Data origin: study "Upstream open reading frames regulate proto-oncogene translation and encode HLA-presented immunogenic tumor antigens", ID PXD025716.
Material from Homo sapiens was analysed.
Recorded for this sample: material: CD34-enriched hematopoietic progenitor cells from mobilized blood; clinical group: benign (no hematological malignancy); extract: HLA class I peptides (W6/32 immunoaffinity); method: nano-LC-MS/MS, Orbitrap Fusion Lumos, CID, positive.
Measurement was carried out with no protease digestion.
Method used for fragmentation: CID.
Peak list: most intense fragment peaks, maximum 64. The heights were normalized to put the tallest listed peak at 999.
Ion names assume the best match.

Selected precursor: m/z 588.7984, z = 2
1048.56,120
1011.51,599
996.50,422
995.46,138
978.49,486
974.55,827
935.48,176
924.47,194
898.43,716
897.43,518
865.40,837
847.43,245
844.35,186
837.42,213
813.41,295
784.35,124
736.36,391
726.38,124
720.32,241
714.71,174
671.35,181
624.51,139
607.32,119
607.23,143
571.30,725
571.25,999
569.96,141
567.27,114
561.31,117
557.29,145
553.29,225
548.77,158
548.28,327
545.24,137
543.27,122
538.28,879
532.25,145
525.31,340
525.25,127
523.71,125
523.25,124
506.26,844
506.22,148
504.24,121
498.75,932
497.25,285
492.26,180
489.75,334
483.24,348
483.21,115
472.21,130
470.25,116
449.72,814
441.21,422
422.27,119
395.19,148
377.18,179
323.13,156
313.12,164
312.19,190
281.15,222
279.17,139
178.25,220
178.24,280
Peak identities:
y9(2+): 538.28
b9(2+): 506.26
y7: 865.40
b8(2+): 449.72
b8: 898.43
b9: 1011.51
y8: 978.49
y6: 736.36
y8(2+): 489.75
b9-H2O(2+): 497.25
b3: 312.19
y2: 279.17
EERG internal: 472.21
b6: 726.38
y5: 607.32
Rank 1: TPIEERGDLF (confident, 99%)
Elemental formula: C52H81N13O18
Precursor mass error: -0.0 ppm
Species: Homo sapiens
Neutral mass: 1175.582 Da
Order taken from the database: G7-D8